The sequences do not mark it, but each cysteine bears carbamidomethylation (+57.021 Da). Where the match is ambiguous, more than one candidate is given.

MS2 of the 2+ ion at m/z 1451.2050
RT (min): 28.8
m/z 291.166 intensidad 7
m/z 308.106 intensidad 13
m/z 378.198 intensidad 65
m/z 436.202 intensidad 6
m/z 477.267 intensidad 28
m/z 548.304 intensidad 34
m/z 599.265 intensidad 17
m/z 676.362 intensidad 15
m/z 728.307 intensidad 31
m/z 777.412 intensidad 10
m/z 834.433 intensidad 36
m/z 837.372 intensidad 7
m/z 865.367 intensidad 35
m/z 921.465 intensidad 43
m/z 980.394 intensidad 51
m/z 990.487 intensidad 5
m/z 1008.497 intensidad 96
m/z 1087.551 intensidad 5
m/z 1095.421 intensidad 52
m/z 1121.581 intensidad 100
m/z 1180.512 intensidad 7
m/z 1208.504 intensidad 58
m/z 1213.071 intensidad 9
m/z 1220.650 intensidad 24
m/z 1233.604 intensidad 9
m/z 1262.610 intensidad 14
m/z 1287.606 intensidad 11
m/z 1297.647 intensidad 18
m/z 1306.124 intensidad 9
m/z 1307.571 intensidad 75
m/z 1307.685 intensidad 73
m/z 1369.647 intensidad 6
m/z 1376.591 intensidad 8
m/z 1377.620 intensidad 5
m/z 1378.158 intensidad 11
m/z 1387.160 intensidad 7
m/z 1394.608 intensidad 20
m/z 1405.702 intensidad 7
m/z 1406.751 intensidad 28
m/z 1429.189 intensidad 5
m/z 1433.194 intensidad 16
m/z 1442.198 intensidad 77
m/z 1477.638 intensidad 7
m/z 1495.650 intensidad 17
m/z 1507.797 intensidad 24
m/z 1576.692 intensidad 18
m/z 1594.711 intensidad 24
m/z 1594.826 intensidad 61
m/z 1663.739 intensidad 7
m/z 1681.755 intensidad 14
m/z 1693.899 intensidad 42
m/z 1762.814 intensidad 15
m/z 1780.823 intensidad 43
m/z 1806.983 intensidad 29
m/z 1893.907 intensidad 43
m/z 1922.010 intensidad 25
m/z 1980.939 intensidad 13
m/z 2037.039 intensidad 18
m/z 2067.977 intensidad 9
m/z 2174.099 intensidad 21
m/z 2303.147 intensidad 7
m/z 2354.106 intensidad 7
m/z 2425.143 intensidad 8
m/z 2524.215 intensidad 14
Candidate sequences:
* FCKYEHDDIVSTVSVLSSGTQAVSGSK	0.99
Modified residues: only the fixed ones | Elemental formula: C124H197N33O45S | Error: +3.2 ppm | Matched intensity: 96% | Cleavages seen: 24 of 26 | Protein: Methylosome protein WDR77 (WDR77, Q9BQA1) | Position in protein: 119-145 | Neutral mass: 2900.395 Da
Identified fragments:
m/z 291.166 intensidad 7 [y3]
m/z 308.106 intensidad 13 [b2]
m/z 378.198 intensidad 65 [y4]
m/z 436.202 intensidad 6 [b3]
m/z 477.267 intensidad 28 [y5]
m/z 548.304 intensidad 34 [y6]
m/z 599.265 intensidad 17 [b4]
m/z 676.362 intensidad 15 [y7]
m/z 728.307 intensidad 31 [b5]
m/z 777.412 intensidad 10 [y8]
m/z 834.433 intensidad 36 [y9]
m/z 837.372 intensidad 7 [a6]
m/z 865.367 intensidad 35 [b6]
m/z 921.465 intensidad 43 [y10]
m/z 980.394 intensidad 51 [b7]
m/z 990.487 intensidad 5 [y11-H2O]
m/z 1008.497 intensidad 96 [y11]
m/z 1087.551 intensidad 5 [y22²⁺]
m/z 1095.421 intensidad 52 [b8]
m/z 1121.581 intensidad 100 [y12]
m/z 1180.512 intensidad 7 [a9]
m/z 1208.504 intensidad 58 [b9]
m/z 1213.071 intensidad 9 [b22²⁺]
m/z 1220.650 intensidad 24 [y13]
m/z 1233.604 intensidad 9 [y24²⁺]
m/z 1262.610 intensidad 14 [b23²⁺]
m/z 1287.606 intensidad 11 [?]
m/z 1297.647 intensidad 18 [y25²⁺]
m/z 1306.124 intensidad 9 [b24²⁺]
m/z 1307.571 intensidad 75 [b10]
m/z 1307.685 intensidad 73 [y14]
m/z 1369.647 intensidad 6 [b26-NH3²⁺]
m/z 1376.591 intensidad 8 [b11-H2O]
m/z 1377.620 intensidad 5 [?]
m/z 1378.158 intensidad 11 [b26²⁺]
m/z 1387.160 intensidad 7 [?]
m/z 1394.608 intensidad 20 [b11]
m/z 1405.702 intensidad 7 [?]
m/z 1406.751 intensidad 28 [y15]
m/z 1429.189 intensidad 5 [?]
m/z 1433.194 intensidad 16 [?]
m/z 1442.198 intensidad 77 [p-H2O²⁺]
m/z 1477.638 intensidad 7 [b12-H2O]
m/z 1495.650 intensidad 17 [b12]
m/z 1507.797 intensidad 24 [y16]
m/z 1576.692 intensidad 18 [?]
m/z 1594.711 intensidad 24 [b13]
m/z 1594.826 intensidad 61 [y17]
m/z 1663.739 intensidad 7 [b14-H2O]
m/z 1681.755 intensidad 14 [b14]
m/z 1693.899 intensidad 42 [y18]
m/z 1762.814 intensidad 15 [b15-H2O]
m/z 1780.823 intensidad 43 [b15]
m/z 1806.983 intensidad 29 [y19]
m/z 1893.907 intensidad 43 [b16]
m/z 1922.010 intensidad 25 [y20]
m/z 1980.939 intensidad 13 [b17]
m/z 2037.039 intensidad 18 [y21]
m/z 2067.977 intensidad 9 [b18]
m/z 2174.099 intensidad 21 [y22]
m/z 2303.147 intensidad 7 [y23]
m/z 2354.106 intensidad 7 [b21]
m/z 2425.143 intensidad 8 [b22]
m/z 2524.215 intensidad 14 [b23]

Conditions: Sample: Homo sapiens. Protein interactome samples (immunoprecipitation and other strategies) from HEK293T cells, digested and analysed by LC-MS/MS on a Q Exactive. Sample conditions: strain: HEK293T; material: cells; treatment: MAGED2 R446C bait; genotype: MAGED2 R446C. enzyme=trypsin. Fragmentation = HCD.